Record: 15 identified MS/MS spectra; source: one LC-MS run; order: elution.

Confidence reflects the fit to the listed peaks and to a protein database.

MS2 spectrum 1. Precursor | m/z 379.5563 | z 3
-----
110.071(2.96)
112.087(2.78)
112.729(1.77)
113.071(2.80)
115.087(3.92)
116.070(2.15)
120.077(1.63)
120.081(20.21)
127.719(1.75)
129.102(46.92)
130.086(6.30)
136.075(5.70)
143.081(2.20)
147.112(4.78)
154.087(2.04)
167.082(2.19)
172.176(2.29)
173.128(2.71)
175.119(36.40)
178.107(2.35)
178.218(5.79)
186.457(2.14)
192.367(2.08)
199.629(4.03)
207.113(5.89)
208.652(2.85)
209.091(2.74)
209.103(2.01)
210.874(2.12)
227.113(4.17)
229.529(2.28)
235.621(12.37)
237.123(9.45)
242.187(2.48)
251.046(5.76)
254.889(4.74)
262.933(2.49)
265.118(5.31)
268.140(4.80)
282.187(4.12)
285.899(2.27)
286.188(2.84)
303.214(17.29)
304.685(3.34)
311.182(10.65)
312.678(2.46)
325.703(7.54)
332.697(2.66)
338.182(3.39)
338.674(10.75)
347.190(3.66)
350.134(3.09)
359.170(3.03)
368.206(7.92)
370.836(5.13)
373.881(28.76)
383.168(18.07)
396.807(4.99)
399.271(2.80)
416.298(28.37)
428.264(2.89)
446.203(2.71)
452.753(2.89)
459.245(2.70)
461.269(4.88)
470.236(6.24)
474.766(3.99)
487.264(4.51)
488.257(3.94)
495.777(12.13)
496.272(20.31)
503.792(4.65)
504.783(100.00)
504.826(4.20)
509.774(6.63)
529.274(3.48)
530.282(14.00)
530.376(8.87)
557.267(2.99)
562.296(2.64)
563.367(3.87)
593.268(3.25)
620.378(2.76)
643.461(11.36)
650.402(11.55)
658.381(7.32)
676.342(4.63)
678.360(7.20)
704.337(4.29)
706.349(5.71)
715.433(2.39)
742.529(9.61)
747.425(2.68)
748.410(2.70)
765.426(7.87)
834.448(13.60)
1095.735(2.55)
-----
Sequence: KSRDSFLKR - 99%
Formula: C49H85N17O14
Peak labels:
112.087  immonium R-NH3
120.081  immonium F
175.119  y1
178.107  b3-NH3^2+
208.652  y3^2+
235.621  b4-NH3^2+
242.187  int(LK)
282.187  y4^2+
286.188  y2-NH3
303.214  y2
325.703  y5^2+
350.134  int(DSF)
359.170  int(SRD)
373.881  parent-NH3^3+
399.271  y3-NH3
416.298  y3
446.203  int(SRDS)
452.753  y7-NH3^2+
461.269  y7^2+
470.236  b4-NH3
487.264  b4
495.777  y8-H2O^2+
496.272  y8-NH3^2+
504.783  y8^2+
557.267  b5-NH3
563.367  y4
650.402  y5
704.337  b6-NH3
765.426  y6
834.448  b7

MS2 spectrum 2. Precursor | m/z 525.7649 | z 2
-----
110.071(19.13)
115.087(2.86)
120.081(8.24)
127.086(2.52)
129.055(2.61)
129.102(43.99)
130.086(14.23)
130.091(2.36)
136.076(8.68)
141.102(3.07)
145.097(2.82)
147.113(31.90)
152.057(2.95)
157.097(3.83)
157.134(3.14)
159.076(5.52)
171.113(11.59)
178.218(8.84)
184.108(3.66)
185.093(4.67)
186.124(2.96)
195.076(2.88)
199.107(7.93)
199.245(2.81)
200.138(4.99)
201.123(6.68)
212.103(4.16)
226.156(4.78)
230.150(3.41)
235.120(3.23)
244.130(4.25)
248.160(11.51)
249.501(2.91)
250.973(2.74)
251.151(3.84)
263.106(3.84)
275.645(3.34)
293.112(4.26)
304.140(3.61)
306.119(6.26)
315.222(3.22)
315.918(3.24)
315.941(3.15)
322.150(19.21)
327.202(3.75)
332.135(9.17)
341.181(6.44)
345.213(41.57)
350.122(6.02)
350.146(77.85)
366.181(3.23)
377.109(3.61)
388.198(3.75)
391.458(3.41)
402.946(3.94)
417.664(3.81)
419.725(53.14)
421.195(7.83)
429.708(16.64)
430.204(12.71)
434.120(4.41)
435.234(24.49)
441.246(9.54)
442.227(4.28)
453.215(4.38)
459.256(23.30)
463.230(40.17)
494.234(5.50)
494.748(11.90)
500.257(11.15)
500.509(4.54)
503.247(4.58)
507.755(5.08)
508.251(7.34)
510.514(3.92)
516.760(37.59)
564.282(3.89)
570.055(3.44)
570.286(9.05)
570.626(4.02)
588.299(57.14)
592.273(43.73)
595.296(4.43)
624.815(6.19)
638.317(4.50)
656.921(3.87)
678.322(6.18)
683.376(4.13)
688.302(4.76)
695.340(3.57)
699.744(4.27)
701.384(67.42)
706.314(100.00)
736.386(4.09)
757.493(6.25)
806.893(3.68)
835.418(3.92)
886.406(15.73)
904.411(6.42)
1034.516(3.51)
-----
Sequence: [-17.0265]-QTHLENPTK - 99%
Formula: C45H71N13O16
Peak labels:
110.071  immonium H
129.102  y1-H2O
130.086  y1-NH3
147.113  y1
171.113  int(PT-CO)
184.108  int(NP-CO)
185.093  a2
195.076  b2-H2O
199.107  int(PT)
212.103  int(NP)
230.150  y2-H2O
248.160  y2
251.151  int(HL)
322.150  a3
327.202  y3-H2O
332.135  b3-H2O
345.213  y3
350.146  b3
419.725  y7^2+
435.234  a4
441.246  y4-H2O
442.227  y4-NH3
459.256  y4
463.230  b4
494.234  int(HLEN)
516.760  parent-H2O^2+
564.282  a5
570.286  y5-H2O
588.299  y5
592.273  b5
678.322  a6
683.376  y6-H2O
688.302  b6-H2O
701.384  y6
706.314  b6
886.406  b8-H2O
904.411  b8

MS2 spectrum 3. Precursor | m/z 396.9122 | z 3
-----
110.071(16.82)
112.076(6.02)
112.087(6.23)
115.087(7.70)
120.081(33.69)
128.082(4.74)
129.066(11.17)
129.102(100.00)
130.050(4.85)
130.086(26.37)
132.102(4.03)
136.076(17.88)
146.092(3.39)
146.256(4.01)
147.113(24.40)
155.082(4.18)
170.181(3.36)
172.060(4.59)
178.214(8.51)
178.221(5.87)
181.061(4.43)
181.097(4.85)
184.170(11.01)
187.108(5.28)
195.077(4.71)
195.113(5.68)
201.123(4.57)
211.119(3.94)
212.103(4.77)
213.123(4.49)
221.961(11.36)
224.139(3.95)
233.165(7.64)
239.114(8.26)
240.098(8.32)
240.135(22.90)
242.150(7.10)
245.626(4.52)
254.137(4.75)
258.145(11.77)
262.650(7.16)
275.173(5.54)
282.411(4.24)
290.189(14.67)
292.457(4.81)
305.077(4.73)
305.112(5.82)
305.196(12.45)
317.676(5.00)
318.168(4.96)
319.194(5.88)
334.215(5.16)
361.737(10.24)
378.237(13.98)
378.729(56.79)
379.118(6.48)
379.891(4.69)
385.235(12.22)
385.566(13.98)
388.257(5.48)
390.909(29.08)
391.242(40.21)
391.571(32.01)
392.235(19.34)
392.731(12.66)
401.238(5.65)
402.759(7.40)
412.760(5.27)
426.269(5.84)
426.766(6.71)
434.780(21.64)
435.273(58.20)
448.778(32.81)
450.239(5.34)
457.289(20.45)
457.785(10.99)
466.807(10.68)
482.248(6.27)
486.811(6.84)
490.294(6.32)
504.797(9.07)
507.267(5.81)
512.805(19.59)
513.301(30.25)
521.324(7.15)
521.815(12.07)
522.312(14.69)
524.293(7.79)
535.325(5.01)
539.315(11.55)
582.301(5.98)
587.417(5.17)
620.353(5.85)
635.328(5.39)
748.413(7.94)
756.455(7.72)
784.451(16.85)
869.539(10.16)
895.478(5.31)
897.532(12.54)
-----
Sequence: QQKRLFLQK - 99%
Formula: C54H93N17O13
Peak labels:
112.087  immonium R-NH3
120.081  immonium F
129.102  y1-H2O
130.086  y1-NH3
147.113  y1
239.114  b2-H2O
240.098  b2-NH3
258.145  y2-NH3
262.650  b4-NH3^2+
275.173  y2
319.194  b5-NH3^2+
388.257  y3
390.909  parent-H2O^3+
391.242  parent-NH3^3+
392.235  b6-H2O^2+
392.731  b6-NH3^2+
401.238  b6^2+
402.759  y6^2+
448.778  b7-H2O^2+
457.785  b7^2+
466.807  y7^2+
512.805  b8-H2O^2+
513.301  b8-NH3^2+
521.815  b8^2+
522.312  b8^2+ isotope
524.293  b4-NH3
535.325  y4
784.451  b6-NH3
897.532  b7-NH3

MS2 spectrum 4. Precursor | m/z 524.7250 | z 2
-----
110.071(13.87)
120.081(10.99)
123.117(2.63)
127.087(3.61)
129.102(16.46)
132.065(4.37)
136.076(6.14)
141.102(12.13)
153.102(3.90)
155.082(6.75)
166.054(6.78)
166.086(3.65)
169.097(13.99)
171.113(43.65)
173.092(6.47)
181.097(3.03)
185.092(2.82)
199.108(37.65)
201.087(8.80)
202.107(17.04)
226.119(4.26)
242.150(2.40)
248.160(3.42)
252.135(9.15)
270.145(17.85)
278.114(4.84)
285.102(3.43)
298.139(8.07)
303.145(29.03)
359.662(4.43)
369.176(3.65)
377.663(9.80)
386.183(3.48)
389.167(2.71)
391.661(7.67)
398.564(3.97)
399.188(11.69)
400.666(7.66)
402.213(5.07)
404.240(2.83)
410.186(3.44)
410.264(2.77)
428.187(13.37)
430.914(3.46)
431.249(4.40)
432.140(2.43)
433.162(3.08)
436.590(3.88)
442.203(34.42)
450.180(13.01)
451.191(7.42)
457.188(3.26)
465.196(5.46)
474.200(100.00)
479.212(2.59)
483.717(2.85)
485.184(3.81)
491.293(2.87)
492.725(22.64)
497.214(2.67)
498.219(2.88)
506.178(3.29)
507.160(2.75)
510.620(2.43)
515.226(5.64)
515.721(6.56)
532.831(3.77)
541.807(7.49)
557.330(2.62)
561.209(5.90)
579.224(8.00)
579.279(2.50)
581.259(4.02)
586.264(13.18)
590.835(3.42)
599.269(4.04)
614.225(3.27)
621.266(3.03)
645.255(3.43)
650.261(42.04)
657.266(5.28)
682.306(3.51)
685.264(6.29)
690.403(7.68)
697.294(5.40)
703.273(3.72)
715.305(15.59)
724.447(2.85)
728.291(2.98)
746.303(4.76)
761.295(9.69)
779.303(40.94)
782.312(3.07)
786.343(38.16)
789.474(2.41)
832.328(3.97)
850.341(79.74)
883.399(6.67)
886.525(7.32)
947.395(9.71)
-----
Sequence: TPAEAEM[+15.9949]HF - 99%
Formula: C45H65N11O16S
Peak labels:
110.071  immonium H
120.081  immonium F
141.102  int(PA-CO)
166.086  y1
169.097  int(PA)
171.113  a2
173.092  int(AE-CO)
181.097  b2-H2O
199.108  b2
201.087  int(AE)
242.150  a3
252.135  b3-H2O
270.145  b3
285.102  int(M[+15.9949]H)
298.139  int(PAE)
303.145  y2
369.176  int(PAEA)
386.183  y3-CH4SO
399.188  b4
442.203  y8-CH4SO^2+
450.180  y3
465.196  y8-H2O^2+
474.200  y8^2+
485.184  int(AEM[+15.9949]H)
492.725  parent-CH4SO^2+
498.219  int(PAEAE)
515.226  y4-CH4SO
515.721  parent-H2O^2+
561.209  y4-H2O
579.224  y4
581.259  b6-H2O
586.264  y5-CH4SO
599.269  b6
645.255  int(PAEAEM[+15.9949])
650.261  y5
682.306  b7-CH4SO
715.305  y6-CH4SO
728.291  b7-H2O
746.303  b7
761.295  y6-H2O
779.303  y6
786.343  y7-CH4SO
832.328  y7-H2O
850.341  y7
883.399  y8-CH4SO
947.395  y8

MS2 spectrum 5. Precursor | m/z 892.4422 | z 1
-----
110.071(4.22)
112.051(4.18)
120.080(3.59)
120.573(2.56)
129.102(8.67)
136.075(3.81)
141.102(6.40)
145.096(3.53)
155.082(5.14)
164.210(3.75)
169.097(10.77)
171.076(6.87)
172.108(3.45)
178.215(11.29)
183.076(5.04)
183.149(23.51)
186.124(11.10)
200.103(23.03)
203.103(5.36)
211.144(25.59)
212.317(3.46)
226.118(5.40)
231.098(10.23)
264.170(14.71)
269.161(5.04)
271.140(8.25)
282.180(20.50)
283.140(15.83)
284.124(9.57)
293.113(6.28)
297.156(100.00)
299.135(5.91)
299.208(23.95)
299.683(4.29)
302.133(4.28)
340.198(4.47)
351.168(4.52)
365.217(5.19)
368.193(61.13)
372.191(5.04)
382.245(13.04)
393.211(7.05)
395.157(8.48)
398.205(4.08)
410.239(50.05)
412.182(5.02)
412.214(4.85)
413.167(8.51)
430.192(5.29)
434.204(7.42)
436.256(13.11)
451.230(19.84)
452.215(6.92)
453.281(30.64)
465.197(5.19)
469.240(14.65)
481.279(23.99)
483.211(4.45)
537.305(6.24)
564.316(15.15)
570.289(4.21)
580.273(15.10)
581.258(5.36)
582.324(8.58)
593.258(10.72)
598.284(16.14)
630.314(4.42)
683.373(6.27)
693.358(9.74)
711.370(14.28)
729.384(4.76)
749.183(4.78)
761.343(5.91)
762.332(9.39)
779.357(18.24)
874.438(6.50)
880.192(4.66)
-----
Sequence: LPAQATEY - 99%
Formula: C40H61N9O14
Peak labels:
136.075  immonium Y
183.149  a2
211.144  b2
271.140  int(AQA)
282.180  b3
284.124  int(ATE-H2O)
293.113  y2-H2O
297.156  int(PAQ)
302.133  int(ATE)
368.193  int(PAQA)
382.245  a4
393.211  b4-NH3
410.239  b4
430.192  int(QATE)
453.281  a5
465.197  y4-H2O
469.240  int(PAQAT)
481.279  b5
483.211  y4
564.316  b6-H2O
582.324  b6
593.258  y5-H2O
598.284  int(PAQATE)
683.373  a7
693.358  b7-H2O
711.370  b7
761.343  y7-H2O
762.332  y7-NH3
779.357  y7
874.438  parent-H2O

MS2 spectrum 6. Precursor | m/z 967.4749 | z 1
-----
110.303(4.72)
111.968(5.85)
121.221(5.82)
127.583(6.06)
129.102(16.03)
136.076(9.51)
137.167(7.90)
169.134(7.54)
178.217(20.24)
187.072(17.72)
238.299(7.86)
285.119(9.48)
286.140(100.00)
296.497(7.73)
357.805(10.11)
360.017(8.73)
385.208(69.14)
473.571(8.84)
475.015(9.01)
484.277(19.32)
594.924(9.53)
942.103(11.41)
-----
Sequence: DAVVVSTNY - 95%
Formula: C42H66N10O16
Peak labels:
136.076  immonium Y
187.072  b2
286.140  b3
385.208  b4
484.277  b5

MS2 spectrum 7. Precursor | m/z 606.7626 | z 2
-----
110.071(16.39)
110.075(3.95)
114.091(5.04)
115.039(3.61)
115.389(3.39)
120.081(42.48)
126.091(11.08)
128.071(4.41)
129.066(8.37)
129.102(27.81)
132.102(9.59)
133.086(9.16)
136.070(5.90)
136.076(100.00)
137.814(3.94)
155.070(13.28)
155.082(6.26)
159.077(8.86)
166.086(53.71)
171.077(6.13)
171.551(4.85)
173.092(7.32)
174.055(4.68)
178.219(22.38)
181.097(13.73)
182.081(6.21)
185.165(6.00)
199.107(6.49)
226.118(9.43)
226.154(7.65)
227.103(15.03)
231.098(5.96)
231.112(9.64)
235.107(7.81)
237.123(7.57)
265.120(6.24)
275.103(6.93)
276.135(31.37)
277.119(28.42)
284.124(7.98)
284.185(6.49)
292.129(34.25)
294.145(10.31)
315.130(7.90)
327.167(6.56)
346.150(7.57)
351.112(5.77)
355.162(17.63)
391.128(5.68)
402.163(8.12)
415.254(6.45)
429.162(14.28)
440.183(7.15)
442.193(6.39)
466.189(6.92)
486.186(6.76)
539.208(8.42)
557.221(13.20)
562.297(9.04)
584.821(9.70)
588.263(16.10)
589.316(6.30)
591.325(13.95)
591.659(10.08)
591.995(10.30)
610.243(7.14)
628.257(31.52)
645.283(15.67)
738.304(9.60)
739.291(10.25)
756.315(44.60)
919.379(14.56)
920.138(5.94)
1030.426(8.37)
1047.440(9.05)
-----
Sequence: AGPESDAQYQF - 99%
Formula: C53H73N13O20
Peak labels:
120.081  immonium F
129.066  b2
136.076  immonium Y
155.082  int(GP)
166.086  y1
199.107  int(PE-CO)
226.118  b3
227.103  int(PE)
276.135  y2-H2O
277.119  y2-NH3
284.124  int(GPE)
292.129  int(QY)
294.145  y2
315.130  int(DAQ)
327.167  a4
355.162  b4
402.163  int(SDAQ)
429.162  int(PESD)
440.183  y3-NH3
442.193  b5
539.208  b6-H2O
557.221  b6
610.243  b7-H2O
628.257  b7
738.304  b8-H2O
739.291  b8-NH3
756.315  b8
919.379  b9
1047.440  b10

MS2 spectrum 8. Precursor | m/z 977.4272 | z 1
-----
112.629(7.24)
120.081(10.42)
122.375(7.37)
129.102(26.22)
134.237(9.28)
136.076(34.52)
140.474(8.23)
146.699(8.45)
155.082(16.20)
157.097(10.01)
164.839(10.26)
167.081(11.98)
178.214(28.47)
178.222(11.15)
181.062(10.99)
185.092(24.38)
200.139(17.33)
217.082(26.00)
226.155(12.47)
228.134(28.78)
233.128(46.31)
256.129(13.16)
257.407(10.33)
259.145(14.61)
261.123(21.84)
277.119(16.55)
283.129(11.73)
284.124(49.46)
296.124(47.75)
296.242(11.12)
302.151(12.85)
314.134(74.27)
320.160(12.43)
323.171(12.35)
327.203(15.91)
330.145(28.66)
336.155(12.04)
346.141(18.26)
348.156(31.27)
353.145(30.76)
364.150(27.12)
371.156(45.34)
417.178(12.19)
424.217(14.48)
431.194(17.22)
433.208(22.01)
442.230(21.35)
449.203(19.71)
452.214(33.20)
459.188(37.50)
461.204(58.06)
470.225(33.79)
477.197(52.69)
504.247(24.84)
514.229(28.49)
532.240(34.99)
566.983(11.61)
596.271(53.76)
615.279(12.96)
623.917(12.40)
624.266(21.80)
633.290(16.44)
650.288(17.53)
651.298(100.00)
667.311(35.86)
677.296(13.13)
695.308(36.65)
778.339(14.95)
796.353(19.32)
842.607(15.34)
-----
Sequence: YPSEFATY - 99%
Formula: C47H60N8O15
Peak labels:
120.081  immonium F
136.076  immonium Y
233.128  a2
261.123  b2
283.129  y2
296.124  int(PSE-H2O)
314.134  int(PSE)
320.160  a3
336.155  y3-H2O
346.141  int(SEF-H2O)
348.156  b3
364.150  int(SEF)
449.203  a4
459.188  b4-H2O
461.204  int(PSEF)
477.197  b4
532.240  int(PSEFA)
596.271  a5
624.266  b5
633.290  int(PSEFAT)
667.311  a6
677.296  b6-H2O
695.308  b6
778.339  b7-H2O
796.353  b7

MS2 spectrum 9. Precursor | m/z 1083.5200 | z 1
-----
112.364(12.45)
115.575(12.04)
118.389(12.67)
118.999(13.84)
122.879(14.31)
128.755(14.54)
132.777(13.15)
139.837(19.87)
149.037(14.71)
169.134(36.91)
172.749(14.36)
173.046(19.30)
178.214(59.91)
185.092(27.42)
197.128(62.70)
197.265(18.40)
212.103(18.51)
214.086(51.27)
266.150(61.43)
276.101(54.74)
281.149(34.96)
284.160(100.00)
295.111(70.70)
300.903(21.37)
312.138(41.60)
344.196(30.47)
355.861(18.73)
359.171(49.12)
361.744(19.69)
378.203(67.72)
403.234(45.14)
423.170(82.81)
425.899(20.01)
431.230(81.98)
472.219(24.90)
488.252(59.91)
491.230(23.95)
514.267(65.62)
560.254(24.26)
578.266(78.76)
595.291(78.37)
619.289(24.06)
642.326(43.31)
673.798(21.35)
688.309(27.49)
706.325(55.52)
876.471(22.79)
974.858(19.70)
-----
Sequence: SPVFM[+15.9949]QPVY - 99%
Formula: C51H74N10O14S
Peak labels:
185.092  b2
281.149  y2
284.160  b3
344.196  int(PVF)
378.203  y3
403.234  a4
423.170  int(FM[+15.9949]Q)
431.230  b4
488.252  y4-H2O
491.230  int(PVFM[+15.9949])
514.267  b5-CH4SO
560.254  b5-H2O
578.266  b5
619.289  int(PVFM[+15.9949]Q)
642.326  b6-CH4SO
688.309  b6-H2O
706.325  b6

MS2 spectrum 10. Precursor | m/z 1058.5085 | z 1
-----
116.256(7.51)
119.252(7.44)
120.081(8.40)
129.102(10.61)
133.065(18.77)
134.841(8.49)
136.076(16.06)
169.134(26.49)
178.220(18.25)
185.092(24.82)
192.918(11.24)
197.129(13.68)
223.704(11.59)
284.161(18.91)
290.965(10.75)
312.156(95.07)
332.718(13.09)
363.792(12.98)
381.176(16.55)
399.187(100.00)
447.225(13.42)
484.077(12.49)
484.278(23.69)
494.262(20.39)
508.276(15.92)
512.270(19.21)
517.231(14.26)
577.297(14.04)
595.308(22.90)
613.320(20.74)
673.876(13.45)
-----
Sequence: SPVDLTYTY - 99%
Formula: C49H71N9O17
Peak labels:
136.076  immonium Y
169.134  int(PV-CO)
185.092  b2
197.129  int(PV)
284.161  b3
312.156  int(PVD)
381.176  b4-H2O
399.187  b4
484.278  a5
494.262  b5-H2O
512.270  b5
595.308  b6-H2O
613.320  b6

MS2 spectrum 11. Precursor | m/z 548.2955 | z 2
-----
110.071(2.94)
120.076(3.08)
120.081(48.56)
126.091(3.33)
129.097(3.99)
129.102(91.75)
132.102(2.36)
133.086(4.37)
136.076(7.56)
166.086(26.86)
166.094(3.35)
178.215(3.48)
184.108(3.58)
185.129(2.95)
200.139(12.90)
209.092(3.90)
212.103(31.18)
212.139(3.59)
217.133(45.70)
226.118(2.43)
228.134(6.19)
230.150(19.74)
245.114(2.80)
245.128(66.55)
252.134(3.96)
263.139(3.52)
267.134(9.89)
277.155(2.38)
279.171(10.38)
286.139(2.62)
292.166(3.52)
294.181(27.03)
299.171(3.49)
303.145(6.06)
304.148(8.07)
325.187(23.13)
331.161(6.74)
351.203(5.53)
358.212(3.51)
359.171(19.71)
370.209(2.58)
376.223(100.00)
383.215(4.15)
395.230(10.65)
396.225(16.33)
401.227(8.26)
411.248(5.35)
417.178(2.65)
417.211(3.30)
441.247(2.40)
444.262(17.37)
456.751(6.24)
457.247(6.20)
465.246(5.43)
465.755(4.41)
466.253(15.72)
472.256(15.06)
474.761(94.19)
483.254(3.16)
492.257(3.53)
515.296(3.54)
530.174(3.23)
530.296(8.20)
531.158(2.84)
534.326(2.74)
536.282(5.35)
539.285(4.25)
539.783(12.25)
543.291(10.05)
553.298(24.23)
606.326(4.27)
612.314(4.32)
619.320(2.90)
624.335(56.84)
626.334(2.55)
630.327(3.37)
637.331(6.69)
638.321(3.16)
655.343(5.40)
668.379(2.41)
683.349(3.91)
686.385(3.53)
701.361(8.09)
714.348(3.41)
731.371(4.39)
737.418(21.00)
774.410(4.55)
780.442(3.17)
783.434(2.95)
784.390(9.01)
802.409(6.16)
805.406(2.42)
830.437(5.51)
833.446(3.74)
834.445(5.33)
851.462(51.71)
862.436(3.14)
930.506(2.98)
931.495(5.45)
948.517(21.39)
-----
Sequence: FPNIASATKF - 99%
Formula: C52H78N12O14
Peak labels:
120.081  immonium F
166.086  y1
184.108  int(PN-CO)
185.129  int(IA)
200.139  int(NI-CO)
212.103  int(PN)
212.139  int(TK-H2O)
217.133  a2
228.134  int(NI)
230.150  int(TK)
245.128  b2
277.155  y5^2+
294.181  y2
299.171  int(NIA)
325.187  int(PNI)
331.161  int(ASAT)
359.171  b3
395.230  y3
396.225  int(PNIA)
444.262  a4
456.751  b9-H2O^2+
457.247  b9-NH3^2+
465.755  b9^2+
466.253  y9-NH3^2+
472.256  b4
474.761  y9^2+
483.254  int(PNIAS)
515.296  a5
539.285  parent-H2O^2+
539.783  parent-NH3^2+
543.291  b5
553.298  y5
606.326  y6-H2O
612.314  b6-H2O
624.335  y6
630.327  b6
683.349  b7-H2O
701.361  b7
737.418  y7
774.410  a8
802.409  b8
833.446  y8-H2O
851.462  y8
930.506  b9
931.495  y9-NH3
948.517  y9

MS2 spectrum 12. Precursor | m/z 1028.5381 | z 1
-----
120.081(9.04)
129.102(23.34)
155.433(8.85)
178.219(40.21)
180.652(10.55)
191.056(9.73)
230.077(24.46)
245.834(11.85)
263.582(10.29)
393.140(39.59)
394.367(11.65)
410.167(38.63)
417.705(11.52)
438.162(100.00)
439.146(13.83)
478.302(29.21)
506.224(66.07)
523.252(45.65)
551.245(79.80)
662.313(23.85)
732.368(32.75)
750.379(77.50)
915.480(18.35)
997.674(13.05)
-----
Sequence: [-17.0265]-QPDNIKALF - 90%
Formula: C48H73N11O14
Peak labels:
120.081  immonium F
230.077  int(DN)
410.167  a4
438.162  b4
478.302  y4
523.252  a5
551.245  b5
662.313  b6-NH3
732.368  b7-H2O
750.379  b7

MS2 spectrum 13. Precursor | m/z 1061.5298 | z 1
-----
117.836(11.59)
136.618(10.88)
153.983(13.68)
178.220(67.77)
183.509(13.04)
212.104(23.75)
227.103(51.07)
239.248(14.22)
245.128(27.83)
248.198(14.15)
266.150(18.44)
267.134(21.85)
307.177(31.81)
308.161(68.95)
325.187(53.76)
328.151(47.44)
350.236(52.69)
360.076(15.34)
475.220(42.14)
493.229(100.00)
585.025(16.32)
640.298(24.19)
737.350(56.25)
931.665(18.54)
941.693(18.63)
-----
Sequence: NPIPFPETF - 99%
Formula: C52H72N10O14
Peak labels:
212.104  b2
267.134  y2
325.187  b3
328.151  int(PET)
475.220  y4-H2O
493.229  y4
640.298  y5
737.350  y6

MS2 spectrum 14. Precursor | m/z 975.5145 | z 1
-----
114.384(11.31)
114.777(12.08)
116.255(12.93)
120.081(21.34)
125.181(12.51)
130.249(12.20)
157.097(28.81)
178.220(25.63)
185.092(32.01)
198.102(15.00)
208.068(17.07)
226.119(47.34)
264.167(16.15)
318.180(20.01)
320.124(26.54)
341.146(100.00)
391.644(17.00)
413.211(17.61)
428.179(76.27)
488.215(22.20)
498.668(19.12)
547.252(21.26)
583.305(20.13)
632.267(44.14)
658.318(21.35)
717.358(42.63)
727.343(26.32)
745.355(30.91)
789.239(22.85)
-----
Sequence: SPQDFGLVL - 98%
Formula: C45H70N10O14
Peak labels:
120.081  immonium F
157.097  a2
185.092  b2
318.180  int(FGL)
320.124  int(DFG)
341.146  int(PQD)
428.179  b4
488.215  int(PQDF)
632.267  b6
658.318  int(PQDFGL)
717.358  a7
727.343  b7-H2O
745.355  b7

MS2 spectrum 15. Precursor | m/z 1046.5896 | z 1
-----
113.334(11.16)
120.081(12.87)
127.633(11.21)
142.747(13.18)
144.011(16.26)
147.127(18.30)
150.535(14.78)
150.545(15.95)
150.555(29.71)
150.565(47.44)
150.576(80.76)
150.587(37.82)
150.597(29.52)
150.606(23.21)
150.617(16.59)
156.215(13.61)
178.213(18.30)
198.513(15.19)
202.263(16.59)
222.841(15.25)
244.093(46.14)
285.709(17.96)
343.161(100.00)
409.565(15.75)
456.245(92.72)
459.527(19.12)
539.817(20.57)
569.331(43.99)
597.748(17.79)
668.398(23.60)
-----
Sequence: NEVLLVVGGF - 98%
Formula: C49H79N11O14
Peak labels:
120.081  immonium F
244.093  b2
343.161  b3
456.245  b4
569.331  b5
668.398  b6

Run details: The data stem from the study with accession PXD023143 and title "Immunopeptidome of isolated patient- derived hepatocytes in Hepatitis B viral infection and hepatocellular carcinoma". Sample species: Homo sapiens. The study maps HLA class I peptides presented by primary hepatocytes isolated from liver tissue of patients with HBV infection and/or hepatocellular carcinoma, to find HBV-derived and tumour-associated antigen peptides for immunotherapy. Hepatocytes from tumour-free and tumour tissues were isolated without perfusion, HLA-I complexes were immunoprecipitated, and the eluted peptides were identified by LC-MS/MS. Sample conditions: extract: HLA-I bound peptides (immunoprecipitation). Measurement was carried out with no protease digestion. The spectra come from Orbitrap Fusion Lumos, and fragmentation was by HCD.